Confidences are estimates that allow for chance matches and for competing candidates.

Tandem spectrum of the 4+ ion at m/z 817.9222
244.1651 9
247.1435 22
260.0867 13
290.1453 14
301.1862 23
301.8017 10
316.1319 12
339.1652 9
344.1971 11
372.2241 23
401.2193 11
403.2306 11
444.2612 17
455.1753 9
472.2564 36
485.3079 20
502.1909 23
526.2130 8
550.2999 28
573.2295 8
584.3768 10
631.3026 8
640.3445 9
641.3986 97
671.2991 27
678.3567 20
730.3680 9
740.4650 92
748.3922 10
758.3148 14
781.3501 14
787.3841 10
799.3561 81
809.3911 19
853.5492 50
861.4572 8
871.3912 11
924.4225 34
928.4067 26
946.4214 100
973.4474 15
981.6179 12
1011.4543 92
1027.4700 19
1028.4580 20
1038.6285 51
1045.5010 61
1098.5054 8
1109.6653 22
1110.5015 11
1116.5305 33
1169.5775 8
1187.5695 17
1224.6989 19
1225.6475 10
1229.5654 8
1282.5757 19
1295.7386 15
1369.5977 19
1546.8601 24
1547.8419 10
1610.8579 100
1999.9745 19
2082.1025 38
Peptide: QVEDAGAQFVAAPVFGAPAM(+15.99)ADAGQLVGVLAGPK (confidence 0.99)
Modified residues: oxidation on M20
Theoretical neutral mass: 3267.6598 Da
Precursor error: -0.0 ppm
Share of listed intensity explained: 68%
Backbone bonds with an ion: 19 of 33
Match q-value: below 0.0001
Protein match: Uncharacterized protein (SMACR_00871, A0A8S9A7H8)
Observed mass: 3267.660 Da
What each peak is:
- y2, 244.1651
- int. FV, 247.1435
- y3, 301.1862
- int. PAM(+15.99), 316.1319
- b3-H2O, 339.1652
- int. PVF, 344.1971
- y4, 372.2241
- int. PVFG, 401.2193
- b4-NH3, 455.1753
- int. PVFGA, 472.2564
- y5, 485.3079
- b5-NH3, 526.2130
- int. PAM(+15.99)ADA, 573.2295
- y6, 584.3768
- y7, 641.3986
- b7, 671.2991
- y8, 740.4650
- b8-H2O, 781.3501
- b8, 799.3561
- y9, 853.5492
- b9-H2O, 928.4067
- b9, 946.4214
- b10-NH3, 1028.4580
- y11, 1038.6285
- b10, 1045.5010
- y12, 1109.6653
- b11, 1116.5305
- b12, 1187.5695
- y13, 1224.6989
- y14, 1295.7386
- y17-CH4SO, 1546.8601
- y17, 1610.8579
- y22, 2082.1025

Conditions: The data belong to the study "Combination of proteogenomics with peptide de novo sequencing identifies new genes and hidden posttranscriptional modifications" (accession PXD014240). Taxon: Sordaria macrospora. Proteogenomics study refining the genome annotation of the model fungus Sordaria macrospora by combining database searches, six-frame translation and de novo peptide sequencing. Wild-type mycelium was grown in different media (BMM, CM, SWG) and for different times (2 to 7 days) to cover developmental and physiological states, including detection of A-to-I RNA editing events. Conditions of this sample: strain: R19027 (wild type); genotype: wild type; genome: PRJNA391581; material: mycelium; time: 7 days; medium: BMM liquid medium; method: trypsin digestion, pH 8. The peptides result from digestion with trypsin.